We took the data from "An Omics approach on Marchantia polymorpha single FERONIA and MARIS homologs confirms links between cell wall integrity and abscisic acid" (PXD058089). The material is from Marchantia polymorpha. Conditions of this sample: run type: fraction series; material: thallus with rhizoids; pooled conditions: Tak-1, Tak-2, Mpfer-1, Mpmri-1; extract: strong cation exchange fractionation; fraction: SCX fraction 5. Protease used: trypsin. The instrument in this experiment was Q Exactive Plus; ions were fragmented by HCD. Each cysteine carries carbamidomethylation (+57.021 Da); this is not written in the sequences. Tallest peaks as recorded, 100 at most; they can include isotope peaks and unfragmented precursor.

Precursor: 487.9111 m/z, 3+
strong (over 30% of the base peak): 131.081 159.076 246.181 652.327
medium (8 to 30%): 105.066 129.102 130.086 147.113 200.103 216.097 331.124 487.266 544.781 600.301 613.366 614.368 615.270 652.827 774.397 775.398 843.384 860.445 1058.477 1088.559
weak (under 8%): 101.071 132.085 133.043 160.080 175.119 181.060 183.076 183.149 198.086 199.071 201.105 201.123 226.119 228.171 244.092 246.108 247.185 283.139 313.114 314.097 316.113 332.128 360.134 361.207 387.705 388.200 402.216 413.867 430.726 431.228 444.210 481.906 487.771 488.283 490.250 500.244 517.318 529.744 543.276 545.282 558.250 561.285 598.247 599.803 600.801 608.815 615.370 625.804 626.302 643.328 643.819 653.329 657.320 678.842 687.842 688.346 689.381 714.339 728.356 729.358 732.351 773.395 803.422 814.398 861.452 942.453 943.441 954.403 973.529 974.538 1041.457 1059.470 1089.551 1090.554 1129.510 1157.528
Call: SASQDLGNKAEDVK, probability 0.99
Formula: C59H100N18O25
Precursor error: +0.5 ppm
Matched intensity: 69%
Backbone bonds with an ion: 13 of 13
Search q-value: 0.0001
Order not fixed by the main ion series: none
Assignments: y1 147.11; y2 246.18; y3 361.21; y4 490.25; y5 561.29; y6 689.38; y7 803.42; y7++ 402.22; y8 860.45; y8++ 430.73; y9 973.53; y10 1088.56; y10++ 544.78; y11++ 608.82; y12++ 652.33; y13++ 687.84; b2 159.08; b3 246.11; y1-H2O 129.10; y1-NH3 130.09; y2-H2O 228.17; y5-H2O 543.28; y11-H2O++ 599.80; y11-NH3++ 600.30; y12-H2O++ 643.33; y12-NH3++ 643.82; y13-H2O++ 678.84; a2 131.08; prec-H2O+++ 481.91; internal-SQ-H2O 198.09; internal-SQ 216.10; internal-QD 244.09; internal-SQD-H2O 313.11; internal-AED 316.11; internal-SQD 331.12; internal-SQDL 444.21; immonium Q 101.07; a2 iso1 132.09; b2 iso1 160.08; y2 iso1 247.19; internal-SQD iso1 332.13; y8++ iso1 431.23; y10++ iso1 545.28; y11-NH3++ iso1 600.80; y12++ iso1 652.83; y12++ iso2 653.33; y13++ iso1 688.35; y8 iso1 861.45; y9 iso1 974.54